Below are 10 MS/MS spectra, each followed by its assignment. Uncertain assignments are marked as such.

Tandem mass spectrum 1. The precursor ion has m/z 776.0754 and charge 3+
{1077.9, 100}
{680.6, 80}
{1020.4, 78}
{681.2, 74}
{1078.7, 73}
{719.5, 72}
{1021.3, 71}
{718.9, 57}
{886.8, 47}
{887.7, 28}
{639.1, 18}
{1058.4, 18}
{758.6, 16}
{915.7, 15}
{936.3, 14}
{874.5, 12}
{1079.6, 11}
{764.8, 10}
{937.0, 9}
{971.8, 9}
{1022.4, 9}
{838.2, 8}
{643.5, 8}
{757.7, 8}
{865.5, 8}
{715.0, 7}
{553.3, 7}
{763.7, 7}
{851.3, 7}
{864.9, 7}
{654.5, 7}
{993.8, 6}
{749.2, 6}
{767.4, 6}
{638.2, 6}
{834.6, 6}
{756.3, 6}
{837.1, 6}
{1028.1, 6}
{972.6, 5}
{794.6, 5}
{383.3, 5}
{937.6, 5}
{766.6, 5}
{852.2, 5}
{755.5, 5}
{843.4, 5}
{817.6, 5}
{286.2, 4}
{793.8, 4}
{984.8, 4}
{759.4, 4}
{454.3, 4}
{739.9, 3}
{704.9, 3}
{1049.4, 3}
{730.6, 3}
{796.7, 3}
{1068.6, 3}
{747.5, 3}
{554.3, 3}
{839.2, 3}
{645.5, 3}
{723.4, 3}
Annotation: no ion series assigned
Suggested sequence: no confident match
Observed mass: 2325.204 Da

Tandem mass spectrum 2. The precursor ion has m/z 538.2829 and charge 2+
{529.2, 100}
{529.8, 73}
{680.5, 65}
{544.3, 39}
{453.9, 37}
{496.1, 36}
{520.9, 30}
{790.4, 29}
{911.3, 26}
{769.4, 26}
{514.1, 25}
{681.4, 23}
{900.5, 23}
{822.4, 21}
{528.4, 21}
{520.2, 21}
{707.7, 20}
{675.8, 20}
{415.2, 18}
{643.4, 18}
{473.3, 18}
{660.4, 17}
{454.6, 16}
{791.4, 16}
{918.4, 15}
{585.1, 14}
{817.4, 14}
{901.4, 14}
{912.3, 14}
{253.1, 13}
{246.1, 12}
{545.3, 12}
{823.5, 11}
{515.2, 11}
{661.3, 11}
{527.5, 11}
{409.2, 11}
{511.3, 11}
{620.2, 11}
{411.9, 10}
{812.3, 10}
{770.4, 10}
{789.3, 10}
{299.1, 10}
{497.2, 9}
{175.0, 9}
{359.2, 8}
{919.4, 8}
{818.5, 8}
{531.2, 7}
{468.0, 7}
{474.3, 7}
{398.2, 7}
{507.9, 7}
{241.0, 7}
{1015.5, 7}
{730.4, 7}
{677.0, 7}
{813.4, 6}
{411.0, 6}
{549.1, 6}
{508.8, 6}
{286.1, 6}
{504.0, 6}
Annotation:
- 175.0: y1
- 790.4: y7
- 286.1: b3
- 415.2: b4
- 514.1: b5
- 585.1: b6
- 473.3: y4-H2O
- 398.2: b4-NH3
- 496.1: b5-H2O
- 529.2: parent-H2O^2
- 497.2: b5-H2O iso1
- 515.2: b5 iso1
- 791.4: y7 iso1
Suggested sequence: TALEVAQGMR, probability 75%
Observed mass: 1074.551 Da

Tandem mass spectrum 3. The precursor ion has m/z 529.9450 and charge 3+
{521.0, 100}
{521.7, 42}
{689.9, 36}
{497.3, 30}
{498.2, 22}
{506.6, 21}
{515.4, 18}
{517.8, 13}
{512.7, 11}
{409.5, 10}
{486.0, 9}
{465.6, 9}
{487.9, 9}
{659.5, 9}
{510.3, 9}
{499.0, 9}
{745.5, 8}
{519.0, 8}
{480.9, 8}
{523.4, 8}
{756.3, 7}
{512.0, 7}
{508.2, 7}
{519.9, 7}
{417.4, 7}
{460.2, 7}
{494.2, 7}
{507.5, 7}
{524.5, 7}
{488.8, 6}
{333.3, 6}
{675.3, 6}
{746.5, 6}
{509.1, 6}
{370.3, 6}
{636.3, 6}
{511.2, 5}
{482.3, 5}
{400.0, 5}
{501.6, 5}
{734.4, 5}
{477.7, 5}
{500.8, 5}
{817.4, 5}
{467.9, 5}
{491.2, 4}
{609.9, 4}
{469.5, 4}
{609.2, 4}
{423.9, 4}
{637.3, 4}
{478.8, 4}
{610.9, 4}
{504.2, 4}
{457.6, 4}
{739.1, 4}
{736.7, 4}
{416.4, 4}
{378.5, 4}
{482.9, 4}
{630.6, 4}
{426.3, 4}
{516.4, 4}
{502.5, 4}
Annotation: no ion series assigned
Suggested sequence: none found
Observed mass: 1586.813 Da

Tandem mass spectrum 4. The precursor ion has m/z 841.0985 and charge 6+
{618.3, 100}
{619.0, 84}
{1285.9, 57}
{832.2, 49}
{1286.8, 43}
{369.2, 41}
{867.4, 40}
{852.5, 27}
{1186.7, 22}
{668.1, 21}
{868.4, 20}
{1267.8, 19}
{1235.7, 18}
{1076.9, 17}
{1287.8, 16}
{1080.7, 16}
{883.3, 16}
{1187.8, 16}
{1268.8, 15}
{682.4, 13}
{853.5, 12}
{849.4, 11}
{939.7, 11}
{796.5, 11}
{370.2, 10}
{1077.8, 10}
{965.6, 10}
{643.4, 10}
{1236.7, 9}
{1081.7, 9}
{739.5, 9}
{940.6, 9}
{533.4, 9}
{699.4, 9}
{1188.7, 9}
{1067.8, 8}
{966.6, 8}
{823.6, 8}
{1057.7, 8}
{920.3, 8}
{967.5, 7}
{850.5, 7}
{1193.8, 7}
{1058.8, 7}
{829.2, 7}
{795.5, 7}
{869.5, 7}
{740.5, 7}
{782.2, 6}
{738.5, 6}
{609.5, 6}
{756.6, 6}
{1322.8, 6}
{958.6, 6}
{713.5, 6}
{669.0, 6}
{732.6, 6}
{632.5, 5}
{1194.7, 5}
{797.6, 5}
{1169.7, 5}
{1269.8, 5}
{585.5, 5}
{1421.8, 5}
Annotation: no ion series assigned
Suggested sequence: none found
Observed mass: 5040.547 Da

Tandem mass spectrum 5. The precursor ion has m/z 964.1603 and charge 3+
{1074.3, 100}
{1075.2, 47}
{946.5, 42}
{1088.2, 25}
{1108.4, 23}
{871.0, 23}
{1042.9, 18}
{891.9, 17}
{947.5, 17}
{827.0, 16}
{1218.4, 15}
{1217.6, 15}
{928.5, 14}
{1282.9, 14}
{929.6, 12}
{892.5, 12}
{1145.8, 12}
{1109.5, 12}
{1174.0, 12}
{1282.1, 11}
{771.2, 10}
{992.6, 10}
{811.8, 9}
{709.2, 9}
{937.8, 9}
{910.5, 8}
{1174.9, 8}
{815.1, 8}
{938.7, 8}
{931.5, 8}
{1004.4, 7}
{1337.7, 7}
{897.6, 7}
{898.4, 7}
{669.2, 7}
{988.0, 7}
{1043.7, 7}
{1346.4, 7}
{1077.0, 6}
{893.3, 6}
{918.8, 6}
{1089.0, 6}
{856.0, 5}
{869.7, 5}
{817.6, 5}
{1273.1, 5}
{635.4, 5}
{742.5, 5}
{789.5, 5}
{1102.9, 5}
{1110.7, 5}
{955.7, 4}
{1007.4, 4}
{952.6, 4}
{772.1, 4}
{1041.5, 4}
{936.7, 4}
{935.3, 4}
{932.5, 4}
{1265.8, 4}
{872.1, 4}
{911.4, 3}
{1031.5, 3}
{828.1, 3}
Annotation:
- 918.8: y17^2
- 1042.9: y19^2
- 1108.4: y20^2
- 1174.0: y21^2
- 1217.6: y22^2
- 1282.1: y23^2
- 811.8: y15^2 or y22^3
Suggested sequence: VTQESMMTFVDGIDGLPQPAKEQLKK, probability 65%
Observed mass: 2889.459 Da

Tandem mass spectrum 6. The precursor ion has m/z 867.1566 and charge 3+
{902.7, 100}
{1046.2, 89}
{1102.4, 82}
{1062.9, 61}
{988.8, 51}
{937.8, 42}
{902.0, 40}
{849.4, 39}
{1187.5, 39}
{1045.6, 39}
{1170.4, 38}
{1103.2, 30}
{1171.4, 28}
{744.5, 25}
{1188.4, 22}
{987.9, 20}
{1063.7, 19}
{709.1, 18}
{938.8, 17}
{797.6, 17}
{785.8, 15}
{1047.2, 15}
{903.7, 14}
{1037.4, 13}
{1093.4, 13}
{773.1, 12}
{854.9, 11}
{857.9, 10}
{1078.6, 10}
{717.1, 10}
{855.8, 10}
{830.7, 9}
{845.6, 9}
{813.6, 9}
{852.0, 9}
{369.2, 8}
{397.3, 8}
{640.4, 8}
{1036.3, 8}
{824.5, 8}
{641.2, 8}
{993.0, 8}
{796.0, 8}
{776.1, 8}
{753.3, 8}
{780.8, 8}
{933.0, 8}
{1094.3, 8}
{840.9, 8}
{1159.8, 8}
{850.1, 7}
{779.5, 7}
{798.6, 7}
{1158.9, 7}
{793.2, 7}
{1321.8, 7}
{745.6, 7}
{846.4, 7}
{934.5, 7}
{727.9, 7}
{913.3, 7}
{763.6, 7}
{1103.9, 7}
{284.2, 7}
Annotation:
- 640.4: y5
- 796.0: y15^2
- 902.0: y17^2
- 937.8: y18^2
- 987.9: y19^2
- 1045.6: y20^2
- 1102.4: y21^2
- 1158.9: y22^2
- 773.1: y22^3
- 1187.5: y23^2
- 284.2: b3
- 397.3: b4
- 797.6: b8
- 1037.4: b21^2
- 779.5: b8-H2O
- 369.2: y6^2 or a4
- 798.6: b8 iso1
Suggested sequence: LLGLLDTAPDNAIQGLEAGPLPVRR, probability 90%
Formula: C115H195N33O35
Precursor error: -0.5 ppm
Protein match: Peptidase M11 gametolysin domain-containing protein (CHLRE_17g708450v5, A0A2K3CPF9)
Taxon: Chlamydomonas reinhardtii
Observed mass: 2598.448 Da
Order not shown by the fragments: P9-D10, N11-P20, P22-R25

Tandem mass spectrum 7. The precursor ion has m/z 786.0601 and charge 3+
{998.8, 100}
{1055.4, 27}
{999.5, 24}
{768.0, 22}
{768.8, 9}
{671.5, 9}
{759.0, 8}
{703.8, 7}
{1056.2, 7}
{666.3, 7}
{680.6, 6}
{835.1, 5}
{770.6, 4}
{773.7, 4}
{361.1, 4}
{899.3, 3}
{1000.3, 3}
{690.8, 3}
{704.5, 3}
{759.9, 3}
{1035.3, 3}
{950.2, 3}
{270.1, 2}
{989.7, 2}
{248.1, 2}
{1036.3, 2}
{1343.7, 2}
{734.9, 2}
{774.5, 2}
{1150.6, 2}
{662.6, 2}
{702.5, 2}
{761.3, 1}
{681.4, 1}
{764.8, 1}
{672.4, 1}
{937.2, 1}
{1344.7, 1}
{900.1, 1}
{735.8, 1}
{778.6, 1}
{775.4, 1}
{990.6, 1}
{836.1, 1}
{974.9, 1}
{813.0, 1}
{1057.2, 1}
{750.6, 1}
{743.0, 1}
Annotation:
- 835.1: y15^2
- 899.3: y16^2
- 950.2: y17^2
- 998.8: y18^2
- 666.3: y18^3
- 1055.4: y19^2
- 703.8: y19^3
- 248.1: b2
- 361.1: b3
- 989.7: y18-H2O^2
Suggested sequence: SC[+57.0215]LPTELSGVEDWAHLMAVLK, probability 90%
Formula: C104H166N26O32S2
Precursor error: -0.8 ppm
Protein match: Uncharacterized protein (CHLRE_09g396438v5, A0A2K3DEL6)
Taxon: Chlamydomonas reinhardtii
Observed mass: 2355.158 Da
Order not shown by the fragments: S1-C2, L7-K21

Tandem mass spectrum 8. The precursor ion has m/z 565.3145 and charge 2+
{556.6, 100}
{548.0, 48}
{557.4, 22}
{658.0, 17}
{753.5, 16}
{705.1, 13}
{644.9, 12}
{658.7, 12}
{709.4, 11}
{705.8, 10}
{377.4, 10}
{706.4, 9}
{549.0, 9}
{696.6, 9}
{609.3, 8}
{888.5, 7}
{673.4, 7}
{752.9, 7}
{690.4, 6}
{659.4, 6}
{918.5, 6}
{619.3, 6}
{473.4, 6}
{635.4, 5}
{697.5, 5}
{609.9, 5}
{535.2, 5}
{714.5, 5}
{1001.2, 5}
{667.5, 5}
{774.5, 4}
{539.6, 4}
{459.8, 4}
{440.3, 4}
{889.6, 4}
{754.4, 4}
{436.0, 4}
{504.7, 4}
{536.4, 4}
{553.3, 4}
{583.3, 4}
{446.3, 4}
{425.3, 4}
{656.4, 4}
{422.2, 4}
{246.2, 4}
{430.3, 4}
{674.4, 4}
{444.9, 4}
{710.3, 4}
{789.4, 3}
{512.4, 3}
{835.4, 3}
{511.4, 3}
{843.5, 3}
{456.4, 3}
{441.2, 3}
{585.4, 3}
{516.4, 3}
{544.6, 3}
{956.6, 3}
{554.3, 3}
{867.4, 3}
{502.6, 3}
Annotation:
- 246.2: y2
- 446.3: y4
- 673.4: y6
- 774.5: y7
- 888.5: y9
- 440.3: b5-NH3
- 553.3: b6-NH3
- 867.4: b9-NH3
- 556.6: parent-H2O^2
- 674.4: y6 iso1
- 889.6: y9 iso1
Suggested sequence: QLGGTINAEVK, probability 75%
Observed mass: 1128.614 Da

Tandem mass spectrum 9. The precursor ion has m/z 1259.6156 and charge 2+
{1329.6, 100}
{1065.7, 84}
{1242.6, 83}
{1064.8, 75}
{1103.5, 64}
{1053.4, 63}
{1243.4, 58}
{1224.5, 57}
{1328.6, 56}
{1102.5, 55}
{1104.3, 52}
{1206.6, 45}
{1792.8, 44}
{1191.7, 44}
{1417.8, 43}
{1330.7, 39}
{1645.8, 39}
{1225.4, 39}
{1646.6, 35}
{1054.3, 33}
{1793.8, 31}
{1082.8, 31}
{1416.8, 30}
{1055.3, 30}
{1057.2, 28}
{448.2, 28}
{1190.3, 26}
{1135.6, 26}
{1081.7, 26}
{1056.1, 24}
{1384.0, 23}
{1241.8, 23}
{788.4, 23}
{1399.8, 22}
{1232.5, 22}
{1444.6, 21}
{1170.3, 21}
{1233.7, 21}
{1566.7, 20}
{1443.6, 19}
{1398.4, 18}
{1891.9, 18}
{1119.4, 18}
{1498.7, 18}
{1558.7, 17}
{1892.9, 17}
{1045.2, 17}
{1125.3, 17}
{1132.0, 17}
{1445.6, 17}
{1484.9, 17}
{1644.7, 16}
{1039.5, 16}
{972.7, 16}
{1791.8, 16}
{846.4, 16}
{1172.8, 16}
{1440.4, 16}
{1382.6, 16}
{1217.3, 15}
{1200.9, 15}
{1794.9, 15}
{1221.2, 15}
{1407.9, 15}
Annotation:
- 448.2: y4
- 788.4: y8
- 1102.5: y11
- 1328.6: y13
- 1443.6: y14
- 1644.7: y16
- 1791.8: y17
- 1416.8: b13
- 1399.8: b13-NH3
- 1444.6: y14 iso1
Suggested sequence: SLNTIVVFSNDPEPC[+57.0215]GPATAPGFK, probability 90%
Formula: C112H172N28O36S
Precursor error: -1.7 ppm
Protein match: SAP domain-containing protein (CHLRE_13g607500v5, A0A2K3D1K3)
Taxon: Chlamydomonas reinhardtii
Observed mass: 2517.217 Da
Order not shown by the fragments: S1-V7, S9-N10, P12-E13, P14-G16, P17-A20, P21-K24

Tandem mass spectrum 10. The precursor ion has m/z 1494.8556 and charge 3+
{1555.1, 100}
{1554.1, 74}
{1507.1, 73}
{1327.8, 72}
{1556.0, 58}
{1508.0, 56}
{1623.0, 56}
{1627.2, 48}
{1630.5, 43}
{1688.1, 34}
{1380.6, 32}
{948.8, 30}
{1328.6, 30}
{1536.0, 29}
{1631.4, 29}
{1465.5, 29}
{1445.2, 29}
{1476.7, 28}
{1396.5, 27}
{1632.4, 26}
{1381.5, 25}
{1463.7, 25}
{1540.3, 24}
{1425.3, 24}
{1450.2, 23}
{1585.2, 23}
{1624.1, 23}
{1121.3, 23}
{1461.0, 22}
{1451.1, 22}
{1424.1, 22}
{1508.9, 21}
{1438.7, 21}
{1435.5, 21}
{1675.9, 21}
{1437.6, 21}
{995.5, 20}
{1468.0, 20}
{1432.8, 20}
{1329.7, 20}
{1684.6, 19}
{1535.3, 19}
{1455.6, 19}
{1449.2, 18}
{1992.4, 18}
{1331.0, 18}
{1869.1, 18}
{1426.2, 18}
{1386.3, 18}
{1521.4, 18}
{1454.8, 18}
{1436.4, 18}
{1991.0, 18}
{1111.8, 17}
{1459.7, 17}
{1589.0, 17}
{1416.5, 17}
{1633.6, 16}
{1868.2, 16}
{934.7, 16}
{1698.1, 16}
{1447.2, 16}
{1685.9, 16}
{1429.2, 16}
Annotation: no ion series assigned
Suggested sequence: not identified
Observed mass: 4481.545 Da

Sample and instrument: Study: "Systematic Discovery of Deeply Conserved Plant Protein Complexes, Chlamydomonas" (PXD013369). The sample was sourced from Chlamydomonas reinhardtii. enzyme=trypsin. The fragment scans are low resolution (about ±0.5 m/z).